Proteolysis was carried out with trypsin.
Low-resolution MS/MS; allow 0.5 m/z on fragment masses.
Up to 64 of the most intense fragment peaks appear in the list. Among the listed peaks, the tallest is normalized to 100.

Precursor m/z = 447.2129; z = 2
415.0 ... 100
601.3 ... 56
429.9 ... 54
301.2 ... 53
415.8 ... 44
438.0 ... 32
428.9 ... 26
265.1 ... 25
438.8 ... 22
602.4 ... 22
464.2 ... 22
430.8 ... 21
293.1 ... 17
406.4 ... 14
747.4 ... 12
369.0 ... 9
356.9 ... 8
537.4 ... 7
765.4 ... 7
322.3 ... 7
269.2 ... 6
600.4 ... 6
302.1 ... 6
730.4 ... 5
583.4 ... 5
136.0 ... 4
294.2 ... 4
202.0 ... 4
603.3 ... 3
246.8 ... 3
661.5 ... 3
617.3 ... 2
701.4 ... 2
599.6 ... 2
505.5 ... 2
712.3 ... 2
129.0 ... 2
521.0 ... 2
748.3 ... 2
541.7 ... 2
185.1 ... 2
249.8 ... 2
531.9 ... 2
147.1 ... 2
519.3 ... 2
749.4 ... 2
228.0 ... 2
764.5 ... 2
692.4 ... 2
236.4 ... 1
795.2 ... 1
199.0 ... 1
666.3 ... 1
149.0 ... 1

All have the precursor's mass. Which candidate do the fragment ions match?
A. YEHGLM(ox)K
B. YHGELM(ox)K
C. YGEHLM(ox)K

A
Matched b and y ions per candidate: 10 for A, 6 for B and 5 for C.

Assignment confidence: 0.99
Fragment annotation: 129.0 (y(1)-H2O), 265.1 (a(2)), 293.1 (b(2)), 301.2 (y(5)++), 438.0 (p-H2O++), 464.2 (y(4)), 600.4 (b(5)), 601.3 (y(5)), 602.4 (y(5) iso1), 712.3 (y(6)-H2O), 730.4 (y(6)), 747.4 (b(6)), 748.3 (b(6) iso1)